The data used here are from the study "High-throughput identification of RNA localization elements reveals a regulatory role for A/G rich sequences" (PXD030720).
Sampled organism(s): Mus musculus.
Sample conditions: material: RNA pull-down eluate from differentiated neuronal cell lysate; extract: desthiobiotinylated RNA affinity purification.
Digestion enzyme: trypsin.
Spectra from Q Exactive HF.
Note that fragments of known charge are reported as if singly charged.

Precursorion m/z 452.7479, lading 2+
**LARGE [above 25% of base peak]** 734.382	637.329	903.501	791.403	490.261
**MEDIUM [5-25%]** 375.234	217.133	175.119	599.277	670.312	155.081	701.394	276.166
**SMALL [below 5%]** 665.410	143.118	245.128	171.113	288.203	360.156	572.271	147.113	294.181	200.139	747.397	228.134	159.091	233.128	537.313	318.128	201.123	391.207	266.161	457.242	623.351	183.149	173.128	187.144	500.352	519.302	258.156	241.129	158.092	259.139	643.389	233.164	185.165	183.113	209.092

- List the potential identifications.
  LGPFDVTR [0.99]

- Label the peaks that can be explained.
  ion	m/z
y1	175.12
y2	276.17
y3	375.23
y4	490.26
y5	637.33
y6	734.38
y7	791.40
b2	171.11
y1-NH3	158.09
y2-H2O	258.16
y2-NH3	259.14
a2	143.12
internal GP	155.08
internal VT-CO	173.13
internal VT-H2O	183.11
internal VT	201.12
internal PF-CO	217.13
internal PF	245.13
internal PFD	360.16